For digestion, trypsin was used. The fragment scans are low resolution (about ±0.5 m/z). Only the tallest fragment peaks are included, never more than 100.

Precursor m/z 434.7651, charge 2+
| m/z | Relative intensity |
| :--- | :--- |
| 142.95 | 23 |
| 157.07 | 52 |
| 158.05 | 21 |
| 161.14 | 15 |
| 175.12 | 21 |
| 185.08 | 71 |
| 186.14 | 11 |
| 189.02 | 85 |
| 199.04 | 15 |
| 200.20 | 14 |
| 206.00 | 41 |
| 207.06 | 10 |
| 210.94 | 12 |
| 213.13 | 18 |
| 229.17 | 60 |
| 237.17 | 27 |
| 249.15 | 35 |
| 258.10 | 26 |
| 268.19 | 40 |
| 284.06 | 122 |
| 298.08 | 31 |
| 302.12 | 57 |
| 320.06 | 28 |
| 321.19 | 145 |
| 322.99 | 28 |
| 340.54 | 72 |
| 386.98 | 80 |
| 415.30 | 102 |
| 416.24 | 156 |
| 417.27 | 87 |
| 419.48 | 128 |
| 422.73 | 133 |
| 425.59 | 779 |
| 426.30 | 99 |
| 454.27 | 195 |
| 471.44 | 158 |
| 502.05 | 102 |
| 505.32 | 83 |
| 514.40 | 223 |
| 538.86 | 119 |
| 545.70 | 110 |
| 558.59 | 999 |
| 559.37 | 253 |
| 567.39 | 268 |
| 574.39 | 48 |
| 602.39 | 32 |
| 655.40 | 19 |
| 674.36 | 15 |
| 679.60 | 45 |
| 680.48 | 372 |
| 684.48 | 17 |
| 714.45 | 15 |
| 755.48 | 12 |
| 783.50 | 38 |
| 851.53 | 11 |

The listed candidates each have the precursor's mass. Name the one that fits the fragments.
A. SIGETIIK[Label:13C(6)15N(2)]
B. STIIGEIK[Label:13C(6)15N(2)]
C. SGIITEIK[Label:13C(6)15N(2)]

Option: B; peptide: STIIGEIK[Label:13C(6)15N(2)]. In terms of matched b and y ions, the counts are 4 for A, 10 for B and 3 for C.

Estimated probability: 0.98
Assignments: 161.14 -> a2+; 189.02 -> b2+; 268.19 -> y2+; 284.06 -> b3-H2O+ or y5++; 302.12 -> b3+; 415.30 -> b4+; 425.59 -> precursor-H2O++; 454.27 -> y4+; 567.39 -> y5+; 680.48 -> y6+; 714.45 -> b7+